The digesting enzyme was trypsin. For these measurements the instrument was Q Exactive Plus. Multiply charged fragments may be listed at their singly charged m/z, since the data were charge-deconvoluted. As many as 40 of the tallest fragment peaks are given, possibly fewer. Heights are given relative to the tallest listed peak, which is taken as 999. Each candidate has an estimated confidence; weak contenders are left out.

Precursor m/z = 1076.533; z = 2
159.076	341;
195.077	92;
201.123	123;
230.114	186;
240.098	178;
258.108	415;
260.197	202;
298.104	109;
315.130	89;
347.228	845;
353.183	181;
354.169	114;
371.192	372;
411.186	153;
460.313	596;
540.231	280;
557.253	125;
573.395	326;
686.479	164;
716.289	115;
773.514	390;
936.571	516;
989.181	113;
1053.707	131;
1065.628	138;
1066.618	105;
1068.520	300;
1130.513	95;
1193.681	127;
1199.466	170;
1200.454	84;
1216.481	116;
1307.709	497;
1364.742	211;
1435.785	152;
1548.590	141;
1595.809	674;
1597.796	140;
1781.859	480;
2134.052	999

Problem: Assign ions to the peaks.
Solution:
| m/z | ion |
|---|---|
| 201.12 | internal-SL |
| 230.11 | a2 |
| 240.10 | b2-H2O |
| 258.11 | b2 |
| 260.20 | y2 |
| 347.23 | y3 |
| 353.18 | b3-H2O |
| 354.17 | b3-NH3 |
| 371.19 | b3 |
| 460.31 | y4 |
| 540.23 | b4-NH3 |
| 557.25 | b4 |
| 573.40 | y5 |
| 686.48 | y6 |
| 773.51 | y7 |
| 936.57 | y8 |
| 1065.63 | y9 |
| 1193.68 | y10 |
| 1199.47 | b9-NH3 |
| 1216.48 | b9 |
| 1307.71 | y11 |
| 1435.79 | y12 |
| 1595.81 | y13 |
| 1781.86 | y14 |

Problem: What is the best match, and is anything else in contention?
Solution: QEIE(cam)C(cam)QNQEYSLLLSIK (fairly high, 90%)

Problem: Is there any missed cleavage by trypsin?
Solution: No.